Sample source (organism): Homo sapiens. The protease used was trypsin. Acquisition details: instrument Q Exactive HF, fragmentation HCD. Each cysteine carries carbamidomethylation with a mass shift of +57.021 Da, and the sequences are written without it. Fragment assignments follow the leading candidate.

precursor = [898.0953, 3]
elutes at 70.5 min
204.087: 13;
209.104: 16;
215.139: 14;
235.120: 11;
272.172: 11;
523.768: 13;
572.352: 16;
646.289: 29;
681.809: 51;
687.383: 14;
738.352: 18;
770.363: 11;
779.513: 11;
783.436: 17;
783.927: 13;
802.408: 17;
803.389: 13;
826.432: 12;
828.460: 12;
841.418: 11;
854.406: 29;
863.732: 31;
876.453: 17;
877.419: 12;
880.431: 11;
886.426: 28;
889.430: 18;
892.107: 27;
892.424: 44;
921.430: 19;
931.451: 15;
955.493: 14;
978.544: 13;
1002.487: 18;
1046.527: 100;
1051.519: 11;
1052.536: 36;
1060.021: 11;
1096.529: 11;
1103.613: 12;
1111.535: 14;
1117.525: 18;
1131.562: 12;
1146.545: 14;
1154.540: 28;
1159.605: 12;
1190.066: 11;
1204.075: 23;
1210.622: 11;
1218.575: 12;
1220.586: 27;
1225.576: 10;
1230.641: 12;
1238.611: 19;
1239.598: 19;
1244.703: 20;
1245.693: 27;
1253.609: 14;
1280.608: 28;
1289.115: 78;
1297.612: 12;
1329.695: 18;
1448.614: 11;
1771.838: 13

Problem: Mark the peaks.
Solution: 215.139 = a2, 572.352 = y5, 687.383 = y6, 802.408 = y7, 877.419 = y16-H2O++, 886.426 = y16++, 892.424 = prec-NH3+++, 921.430 = b8, 931.451 = y8, 1002.487 = y9, 1051.519 = y19-NH3++, 1060.021 = y19++, 1117.525 = y10, 1131.562 = b10, 1218.575 = y11, 1225.576 = y22++, 1448.614 = y13, 1771.838 = y16

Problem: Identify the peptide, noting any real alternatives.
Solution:
  IEDSEPHIPLIDDTDAEDDAPTKR (confident, 99%)

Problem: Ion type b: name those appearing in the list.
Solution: b8 and b10.

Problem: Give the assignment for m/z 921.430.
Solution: At m/z 921.430: b8, corresponding to the first 8 residues (IEDSEPHI), charge 1+.